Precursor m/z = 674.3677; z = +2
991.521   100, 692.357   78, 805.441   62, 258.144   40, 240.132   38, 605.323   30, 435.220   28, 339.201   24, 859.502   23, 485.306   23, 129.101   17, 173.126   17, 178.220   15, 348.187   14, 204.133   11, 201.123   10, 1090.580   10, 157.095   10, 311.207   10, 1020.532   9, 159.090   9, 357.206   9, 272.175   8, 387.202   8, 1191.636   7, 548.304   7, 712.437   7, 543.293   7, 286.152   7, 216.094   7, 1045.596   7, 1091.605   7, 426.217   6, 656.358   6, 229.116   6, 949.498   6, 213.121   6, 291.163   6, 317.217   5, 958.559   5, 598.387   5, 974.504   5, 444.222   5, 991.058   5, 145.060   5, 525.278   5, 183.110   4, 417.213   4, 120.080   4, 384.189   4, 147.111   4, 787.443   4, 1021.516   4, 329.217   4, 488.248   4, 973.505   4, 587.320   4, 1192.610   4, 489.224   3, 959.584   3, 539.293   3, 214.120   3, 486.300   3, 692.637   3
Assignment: GVTVWLSGLSGSGK
P(correct): 99%
Modifications: none | Monoisotopic mass: 1346.7194 Da | Precursor mass error: +1.1 ppm | Matched intensity: 71% | Backbone bonds with an ion: 12 of 13 | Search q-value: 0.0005 | Order not fixed by the main ion series: G1-V2
Explained peaks: 129.101 = a2, 145.060 = internal SG, 147.111 = y1, 157.095 = b2, 159.090 = Imm-W, 173.126 = internal VT-CO, 201.123 = internal VT, 204.133 = y2, 240.132 = b3-H2O, 258.144 = b3, 291.163 = y3, 339.201 = b4-H2O, 348.187 = y4, 387.202 = internal TVW, 417.213 = y5-H2O, 435.220 = y5, 444.222 = internal WLSG, 525.278 = b5-H2O, 543.293 = b5, 548.304 = y6, 587.320 = y7-H2O, 605.323 = y7, 692.357 = y8, 805.441 = y9, 973.505 = y10-H2O, 974.504 = y10-NH3, 991.521 = y10, 1090.580 = y11, 1191.636 = y12

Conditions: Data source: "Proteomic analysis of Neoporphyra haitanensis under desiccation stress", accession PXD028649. The sample analysed here came from Pyropia haitanensis. Sample conditions: material: thalli; treatment: desiccation to 5% relative water content. Proteolysis was carried out with trypsin. Precursors were fragmented using HCD; instrument: Orbitrap Fusion Lumos.